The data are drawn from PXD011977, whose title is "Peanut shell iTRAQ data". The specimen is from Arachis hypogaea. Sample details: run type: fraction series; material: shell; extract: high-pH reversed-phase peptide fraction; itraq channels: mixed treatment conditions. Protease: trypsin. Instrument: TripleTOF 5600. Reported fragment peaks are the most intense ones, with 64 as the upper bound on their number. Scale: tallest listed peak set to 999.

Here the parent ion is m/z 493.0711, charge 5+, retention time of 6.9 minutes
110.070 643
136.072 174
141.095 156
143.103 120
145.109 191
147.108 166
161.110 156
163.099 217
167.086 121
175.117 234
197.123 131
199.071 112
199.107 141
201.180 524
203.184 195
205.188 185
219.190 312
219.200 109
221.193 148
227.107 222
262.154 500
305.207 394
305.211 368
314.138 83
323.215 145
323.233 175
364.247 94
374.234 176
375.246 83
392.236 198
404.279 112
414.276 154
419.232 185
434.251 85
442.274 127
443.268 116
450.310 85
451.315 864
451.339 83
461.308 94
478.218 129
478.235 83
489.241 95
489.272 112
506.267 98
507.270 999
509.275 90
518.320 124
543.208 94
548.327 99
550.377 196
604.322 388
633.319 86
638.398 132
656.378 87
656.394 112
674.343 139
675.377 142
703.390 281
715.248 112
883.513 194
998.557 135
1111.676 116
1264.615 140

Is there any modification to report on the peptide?
Yes, it is modified: an iTRAQ 8-plex tag on the N-terminus, an iTRAQ 8-plex tag on K10 and deamidation on N14.

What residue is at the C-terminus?
R = arginine.

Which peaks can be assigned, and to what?
175.117 [y1 +R], 262.154 [y2 +S], 478.218 [y4 +TN(deam)], 674.343 [y6 +PV], 675.377 [y9 2+ +ENK(itraq8)], 442.274 [b1 +(itraq8)-H], 656.394 [b3 +IT], 998.557 [b6 +LDN], 638.398 [b3-H2O], 414.276 [a1], 110.070 [H immonium], 305.211 [tag ion]

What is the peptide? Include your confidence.
1. (itraq8)-HITLDNNENK(itraq8)PVTN(deam)SR | 98%

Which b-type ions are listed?
b1, b3 and b6.

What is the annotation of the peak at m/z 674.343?
At m/z 674.343 the ion is y6, which denotes the last 6 residues (PVTNSR), charge 1+.